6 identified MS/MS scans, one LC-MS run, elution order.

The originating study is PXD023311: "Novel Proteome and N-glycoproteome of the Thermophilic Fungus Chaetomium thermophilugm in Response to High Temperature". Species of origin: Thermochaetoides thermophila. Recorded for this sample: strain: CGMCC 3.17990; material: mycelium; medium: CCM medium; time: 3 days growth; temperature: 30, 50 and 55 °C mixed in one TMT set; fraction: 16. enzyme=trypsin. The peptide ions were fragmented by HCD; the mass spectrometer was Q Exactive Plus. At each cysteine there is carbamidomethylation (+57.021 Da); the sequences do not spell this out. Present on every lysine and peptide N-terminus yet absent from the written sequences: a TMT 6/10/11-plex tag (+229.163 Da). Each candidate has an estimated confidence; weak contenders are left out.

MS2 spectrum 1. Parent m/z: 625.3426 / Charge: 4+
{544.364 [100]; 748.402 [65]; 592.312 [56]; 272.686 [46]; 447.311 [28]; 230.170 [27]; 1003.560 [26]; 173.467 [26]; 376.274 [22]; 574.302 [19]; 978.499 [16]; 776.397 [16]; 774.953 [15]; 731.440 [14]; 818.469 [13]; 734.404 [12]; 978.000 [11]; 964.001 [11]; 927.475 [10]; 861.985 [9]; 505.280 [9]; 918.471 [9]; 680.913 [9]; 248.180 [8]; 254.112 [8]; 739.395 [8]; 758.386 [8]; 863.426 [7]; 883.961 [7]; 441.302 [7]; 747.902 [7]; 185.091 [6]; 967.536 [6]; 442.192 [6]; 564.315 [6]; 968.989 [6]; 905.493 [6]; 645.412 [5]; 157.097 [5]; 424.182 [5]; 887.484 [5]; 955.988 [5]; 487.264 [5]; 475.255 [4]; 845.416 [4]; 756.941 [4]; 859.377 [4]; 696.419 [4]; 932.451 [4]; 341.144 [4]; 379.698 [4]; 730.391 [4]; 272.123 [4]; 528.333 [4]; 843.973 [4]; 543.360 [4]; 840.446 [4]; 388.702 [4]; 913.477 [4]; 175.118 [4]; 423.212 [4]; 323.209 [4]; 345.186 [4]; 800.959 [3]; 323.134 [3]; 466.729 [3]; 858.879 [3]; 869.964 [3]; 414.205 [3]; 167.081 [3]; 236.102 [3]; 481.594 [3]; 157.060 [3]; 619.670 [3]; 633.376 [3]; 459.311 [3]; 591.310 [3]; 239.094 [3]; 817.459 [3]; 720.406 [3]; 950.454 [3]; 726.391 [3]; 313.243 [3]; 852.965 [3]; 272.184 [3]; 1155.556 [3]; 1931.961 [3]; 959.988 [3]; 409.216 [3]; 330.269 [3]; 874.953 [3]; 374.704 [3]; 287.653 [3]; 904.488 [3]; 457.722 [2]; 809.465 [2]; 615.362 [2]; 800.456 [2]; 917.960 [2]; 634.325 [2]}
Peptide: STSSPSSSSTKPSSSTPAK, 0.99
Share of listed intensity explained: 72%
Bonds covered: 15 of 18
Measured neutral mass: 2497.341 Da
Peaks accounted for: 157.097 -> internal SP-CO | 167.081 -> internal SP-H2O | 185.091 -> internal SP | 230.170 -> intact tag | 254.112 -> internal SSP-H2O | 272.123 -> internal SSP | 272.686 -> y3^2+ | 323.209 -> y4^2+ | 376.274 -> y1 | 441.302 -> internal TK-H2O | 447.311 -> y2 | 459.311 -> internal TK | 505.280 -> b3 | 544.364 -> y3 | 564.315 -> a4 | 574.302 -> b4-H2O | 592.312 -> b4 | 633.376 -> internal SSTK | 645.412 -> y4 | 680.913 -> y9^2+ | 731.440 -> y10^2+ | 739.395 -> b11-H2O^2+ | 748.402 -> b11^2+ | 758.386 -> b6-H2O | 774.953 -> y11^2+ | 776.397 -> b6 | 809.465 -> y12-H2O^2+ | 818.469 -> y12^2+ | 840.446 -> b13^2+ | 845.416 -> b7-H2O | 861.985 -> y13^2+ | 863.426 -> b7 | 874.953 -> b14-H2O^2+ | 883.961 -> b14^2+ | 905.493 -> y14^2+ | 918.471 -> b15-H2O^2+ | 927.475 -> b15^2+ | 932.451 -> b8-H2O | 950.454 -> b8 | 968.989 -> b16-H2O^2+ | 978.000 -> b16^2+ | 978.499 -> b16^2+ M+1 | 1003.560 -> y8

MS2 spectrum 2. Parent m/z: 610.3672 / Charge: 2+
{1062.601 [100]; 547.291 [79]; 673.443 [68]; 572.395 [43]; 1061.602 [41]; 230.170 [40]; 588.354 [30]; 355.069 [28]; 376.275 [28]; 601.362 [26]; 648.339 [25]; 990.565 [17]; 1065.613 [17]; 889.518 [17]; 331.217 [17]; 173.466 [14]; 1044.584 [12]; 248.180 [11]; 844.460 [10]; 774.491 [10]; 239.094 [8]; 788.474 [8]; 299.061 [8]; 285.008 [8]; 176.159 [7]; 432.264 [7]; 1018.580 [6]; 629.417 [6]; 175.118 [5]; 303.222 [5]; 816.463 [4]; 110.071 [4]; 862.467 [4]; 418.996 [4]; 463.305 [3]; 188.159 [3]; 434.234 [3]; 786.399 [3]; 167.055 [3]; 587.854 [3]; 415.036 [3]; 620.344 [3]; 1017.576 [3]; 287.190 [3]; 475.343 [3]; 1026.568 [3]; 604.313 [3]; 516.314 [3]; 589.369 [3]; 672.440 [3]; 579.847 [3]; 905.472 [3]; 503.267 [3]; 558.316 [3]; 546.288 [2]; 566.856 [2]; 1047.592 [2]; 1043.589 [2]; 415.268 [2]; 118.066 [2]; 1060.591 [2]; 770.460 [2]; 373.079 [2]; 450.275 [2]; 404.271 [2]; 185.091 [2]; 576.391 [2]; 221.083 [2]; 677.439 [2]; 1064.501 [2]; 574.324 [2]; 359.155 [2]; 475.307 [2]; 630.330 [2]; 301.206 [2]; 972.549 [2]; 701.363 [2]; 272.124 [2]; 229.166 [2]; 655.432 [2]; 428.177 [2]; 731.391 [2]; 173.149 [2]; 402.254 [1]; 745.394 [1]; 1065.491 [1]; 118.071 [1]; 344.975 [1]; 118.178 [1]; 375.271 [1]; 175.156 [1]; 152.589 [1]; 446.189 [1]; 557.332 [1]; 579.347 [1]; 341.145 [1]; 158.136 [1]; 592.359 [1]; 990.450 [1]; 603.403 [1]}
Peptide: TTDTPVK, 0.99
Share of listed intensity explained: 46%
Bonds covered: 6 of 6
Measured neutral mass: 1218.720 Da
Peaks accounted for: 230.170 -> intact tag | 303.222 -> a1 | 331.217 -> b1 | 376.275 -> y1 | 404.271 -> a2 | 432.264 -> b2 | 475.343 -> y2 | 547.291 -> b3 | 572.395 -> y3 | 601.362 -> precursor-H2O^2+ | 620.344 -> a4 | 630.330 -> b4-H2O | 648.339 -> b4 | 655.432 -> y4-H2O | 673.443 -> y4 | 745.394 -> b5 | 770.460 -> y5-H2O | 788.474 -> y5 | 816.463 -> a6 | 844.460 -> b6 | 889.518 -> y6

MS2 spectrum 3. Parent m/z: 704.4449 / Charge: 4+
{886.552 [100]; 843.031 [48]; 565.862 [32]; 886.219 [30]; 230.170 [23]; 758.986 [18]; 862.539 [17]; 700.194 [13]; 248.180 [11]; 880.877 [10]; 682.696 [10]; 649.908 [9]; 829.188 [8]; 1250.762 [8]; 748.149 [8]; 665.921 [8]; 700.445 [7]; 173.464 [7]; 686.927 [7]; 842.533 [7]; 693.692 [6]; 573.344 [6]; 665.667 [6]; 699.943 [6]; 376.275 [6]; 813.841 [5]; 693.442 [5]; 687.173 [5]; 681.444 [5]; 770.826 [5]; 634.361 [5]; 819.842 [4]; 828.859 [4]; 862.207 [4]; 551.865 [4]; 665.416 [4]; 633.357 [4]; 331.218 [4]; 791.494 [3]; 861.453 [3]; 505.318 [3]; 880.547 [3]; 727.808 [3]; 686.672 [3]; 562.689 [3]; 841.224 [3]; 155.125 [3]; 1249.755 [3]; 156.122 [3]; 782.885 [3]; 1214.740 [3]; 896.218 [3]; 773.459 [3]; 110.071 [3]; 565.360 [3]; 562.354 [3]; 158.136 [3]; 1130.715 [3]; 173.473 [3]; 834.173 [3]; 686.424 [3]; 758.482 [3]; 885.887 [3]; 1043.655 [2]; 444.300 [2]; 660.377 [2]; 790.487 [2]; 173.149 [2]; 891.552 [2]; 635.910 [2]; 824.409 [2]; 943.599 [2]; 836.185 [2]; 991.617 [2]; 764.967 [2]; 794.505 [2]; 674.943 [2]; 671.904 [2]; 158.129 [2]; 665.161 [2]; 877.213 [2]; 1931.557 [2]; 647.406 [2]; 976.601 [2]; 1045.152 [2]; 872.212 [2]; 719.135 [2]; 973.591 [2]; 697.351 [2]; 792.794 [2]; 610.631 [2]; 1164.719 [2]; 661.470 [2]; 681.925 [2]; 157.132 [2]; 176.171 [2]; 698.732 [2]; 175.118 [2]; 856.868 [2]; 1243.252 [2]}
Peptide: TLESLKPAPAKKEEK, 0.99
Share of listed intensity explained: 39%
Bonds covered: 13 of 14
Measured neutral mass: 2813.750 Da
Peaks accounted for: 230.170 -> intact tag | 331.218 -> b1 | 376.275 -> y1 | 444.300 -> b2 | 505.318 -> y2 | 562.354 -> y9^3+ | 562.689 -> y9^3+ M+1 | 565.862 -> b6^2+ | 573.344 -> b3 | 634.361 -> y3 | 649.908 -> b8^2+ | 660.377 -> b4 | 674.943 -> y5^2+ | 681.444 -> y10^3+ | 699.943 -> precursor-H2O^4+ | 700.194 -> precursor-NH3^4+ | 700.445 -> precursor-NH3^4+ M+1 | 719.135 -> y11^3+ | 727.808 -> b12^3+ | 748.149 -> y12^3+ | 758.986 -> y7^2+ | 770.826 -> b13^3+ | 773.459 -> b5 | 794.505 -> y8^2+ | 813.841 -> b14^3+ | 828.859 -> y14^3+ | 829.188 -> y14^3+ M+1 | 843.031 -> y9^2+ | 991.617 -> y4 | 1130.715 -> b6

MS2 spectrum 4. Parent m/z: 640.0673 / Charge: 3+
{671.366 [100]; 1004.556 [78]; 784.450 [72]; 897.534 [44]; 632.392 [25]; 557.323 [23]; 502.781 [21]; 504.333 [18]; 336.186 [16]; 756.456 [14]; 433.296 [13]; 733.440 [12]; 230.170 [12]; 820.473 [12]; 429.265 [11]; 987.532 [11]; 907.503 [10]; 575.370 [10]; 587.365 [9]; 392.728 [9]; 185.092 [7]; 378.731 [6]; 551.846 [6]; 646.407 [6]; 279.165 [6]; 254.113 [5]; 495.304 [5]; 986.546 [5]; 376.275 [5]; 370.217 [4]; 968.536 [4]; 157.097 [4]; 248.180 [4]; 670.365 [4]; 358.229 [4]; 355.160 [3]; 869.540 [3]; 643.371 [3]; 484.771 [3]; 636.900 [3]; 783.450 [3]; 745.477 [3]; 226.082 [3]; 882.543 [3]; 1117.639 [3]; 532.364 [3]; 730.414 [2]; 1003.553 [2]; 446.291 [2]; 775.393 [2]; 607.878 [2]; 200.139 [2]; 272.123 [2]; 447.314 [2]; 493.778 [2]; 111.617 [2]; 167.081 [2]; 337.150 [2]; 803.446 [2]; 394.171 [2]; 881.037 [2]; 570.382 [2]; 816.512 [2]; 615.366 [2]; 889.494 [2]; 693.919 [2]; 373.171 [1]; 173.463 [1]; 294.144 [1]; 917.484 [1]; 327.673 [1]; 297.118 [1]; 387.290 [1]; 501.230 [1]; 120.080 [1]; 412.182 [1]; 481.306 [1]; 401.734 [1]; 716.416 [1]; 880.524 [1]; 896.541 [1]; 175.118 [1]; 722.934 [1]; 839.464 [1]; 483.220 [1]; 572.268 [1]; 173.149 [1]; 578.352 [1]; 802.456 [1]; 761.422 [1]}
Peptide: KTTAELAVNGVK, 0.85
Share of listed intensity explained: 8%
Bonds covered: 6 of 11
Measured neutral mass: 1917.180 Da
Peaks accounted for: 230.170 -> intact tag | 376.275 -> y1 | 495.304 -> b5^2+ | 532.364 -> y3 | 551.846 -> b6^2+ | 587.365 -> b7^2+ | 636.900 -> b8^2+ | 646.407 -> y4 | 693.919 -> b9^2+ | 745.477 -> y5 | 816.512 -> y6

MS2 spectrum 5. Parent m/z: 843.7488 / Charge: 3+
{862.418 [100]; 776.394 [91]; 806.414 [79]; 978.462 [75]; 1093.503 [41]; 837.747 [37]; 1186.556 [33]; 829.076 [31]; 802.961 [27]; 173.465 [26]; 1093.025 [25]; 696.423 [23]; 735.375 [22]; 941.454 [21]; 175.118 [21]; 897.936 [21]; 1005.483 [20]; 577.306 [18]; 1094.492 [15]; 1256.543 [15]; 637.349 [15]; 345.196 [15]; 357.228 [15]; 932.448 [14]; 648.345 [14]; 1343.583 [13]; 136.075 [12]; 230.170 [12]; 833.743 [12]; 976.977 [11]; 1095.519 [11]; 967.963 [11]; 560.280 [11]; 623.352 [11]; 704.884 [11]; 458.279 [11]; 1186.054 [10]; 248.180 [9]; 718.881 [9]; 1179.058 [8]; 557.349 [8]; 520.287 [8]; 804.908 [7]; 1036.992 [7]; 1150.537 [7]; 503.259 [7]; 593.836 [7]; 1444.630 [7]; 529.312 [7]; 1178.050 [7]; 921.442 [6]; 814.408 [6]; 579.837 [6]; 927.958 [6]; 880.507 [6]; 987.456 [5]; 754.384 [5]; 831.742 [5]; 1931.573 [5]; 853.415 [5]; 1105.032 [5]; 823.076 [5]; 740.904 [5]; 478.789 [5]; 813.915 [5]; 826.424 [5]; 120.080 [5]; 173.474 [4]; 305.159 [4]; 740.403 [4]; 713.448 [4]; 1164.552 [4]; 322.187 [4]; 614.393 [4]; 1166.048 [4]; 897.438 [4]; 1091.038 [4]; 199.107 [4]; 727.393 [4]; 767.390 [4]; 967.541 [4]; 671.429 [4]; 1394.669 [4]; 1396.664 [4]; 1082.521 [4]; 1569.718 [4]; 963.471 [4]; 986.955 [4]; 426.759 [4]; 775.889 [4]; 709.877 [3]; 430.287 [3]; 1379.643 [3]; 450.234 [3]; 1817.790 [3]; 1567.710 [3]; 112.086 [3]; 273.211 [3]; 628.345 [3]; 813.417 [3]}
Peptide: DLVRPSSTTSYDGDASAGPTFR, 0.99
Share of listed intensity explained: 68%
Bonds covered: 17 of 21
Measured neutral mass: 2528.225 Da
Peaks accounted for: 112.086 -> immonium R-NH3 | 120.080 -> immonium F | 136.075 -> immonium Y | 175.118 -> y1 | 199.107 -> internal PT | 230.170 -> intact tag | 305.159 -> y2-NH3 | 322.187 -> y2 | 345.196 -> b1 | 357.228 -> b4^2+ | 430.287 -> a2 | 458.279 -> b2 | 503.259 -> y4-NH3 | 520.287 -> y4 | 557.349 -> b3 | 560.280 -> y5-NH3 | 577.306 -> y5 | 593.836 -> b9^2+ | 628.345 -> b10-H2O^2+ | 637.349 -> b10^2+ | 648.345 -> y6 | 696.423 -> b4-NH3 | 709.877 -> b11-H2O^2+ | 713.448 -> b4 | 718.881 -> b11^2+ | 735.375 -> y7 | 767.390 -> b12-H2O^2+ | 776.394 -> b12^2+ | 804.908 -> b13^2+ | 806.414 -> y8 | 837.747 -> precursor-H2O^3+ | 853.415 -> b14-H2O^2+ | 862.418 -> b14^2+ | 880.507 -> b6-NH3 | 897.936 -> b15^2+ | 921.442 -> y9 | 932.448 -> b16-H2O^2+ | 941.454 -> b16^2+ | 967.541 -> b7-NH3 | 967.963 -> b17-H2O^2+ | 976.977 -> b17^2+ | 978.462 -> y10 | 986.955 -> y19^2+ | 987.456 -> y19^2+ M+1 | 1005.483 -> b18^2+ | 1093.025 -> y21^2+ | 1095.519 -> b20-H2O^2+ | 1256.543 -> y12 | 1343.583 -> y13 | 1444.630 -> y14

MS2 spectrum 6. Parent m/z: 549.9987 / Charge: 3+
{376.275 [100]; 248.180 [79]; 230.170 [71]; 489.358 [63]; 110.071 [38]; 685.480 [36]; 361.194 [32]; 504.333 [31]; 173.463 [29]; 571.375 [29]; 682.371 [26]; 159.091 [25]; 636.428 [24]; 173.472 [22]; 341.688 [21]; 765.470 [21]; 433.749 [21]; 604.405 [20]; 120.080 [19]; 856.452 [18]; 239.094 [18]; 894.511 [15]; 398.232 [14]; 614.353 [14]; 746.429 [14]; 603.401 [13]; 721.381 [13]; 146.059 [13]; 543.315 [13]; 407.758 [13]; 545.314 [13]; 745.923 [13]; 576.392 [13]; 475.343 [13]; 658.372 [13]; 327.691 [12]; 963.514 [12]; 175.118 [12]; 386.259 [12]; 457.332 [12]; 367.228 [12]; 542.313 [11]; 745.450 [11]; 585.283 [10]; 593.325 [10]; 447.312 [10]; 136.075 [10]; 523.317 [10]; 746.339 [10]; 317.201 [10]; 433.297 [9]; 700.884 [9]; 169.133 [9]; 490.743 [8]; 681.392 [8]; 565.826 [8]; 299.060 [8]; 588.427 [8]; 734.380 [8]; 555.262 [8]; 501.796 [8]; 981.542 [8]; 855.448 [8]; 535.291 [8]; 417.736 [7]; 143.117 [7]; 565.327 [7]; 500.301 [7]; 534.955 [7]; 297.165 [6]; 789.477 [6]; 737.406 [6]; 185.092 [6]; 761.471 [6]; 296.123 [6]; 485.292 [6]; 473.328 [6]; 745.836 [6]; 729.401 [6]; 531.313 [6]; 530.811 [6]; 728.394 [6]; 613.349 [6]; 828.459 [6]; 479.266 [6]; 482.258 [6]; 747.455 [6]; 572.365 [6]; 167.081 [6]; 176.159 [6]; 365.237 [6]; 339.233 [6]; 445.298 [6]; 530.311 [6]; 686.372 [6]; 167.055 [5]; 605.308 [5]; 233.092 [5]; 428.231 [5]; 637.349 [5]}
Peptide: HPEQLEPVLK, 0.99
Share of listed intensity explained: 30%
Bonds covered: 8 of 9
Measured neutral mass: 1646.974 Da
Peaks accounted for: 110.071 -> immonium H | 230.170 -> intact tag | 297.165 -> b3^2+ | 339.233 -> a1 | 361.194 -> b4^2+ | 367.228 -> b1 | 376.275 -> y1 | 417.736 -> b5^2+ | 482.258 -> b6^2+ | 489.358 -> y2 | 565.327 -> a3 | 588.427 -> y3 | 593.325 -> b3 | 685.480 -> y4 | 721.381 -> b4 | 963.514 -> b6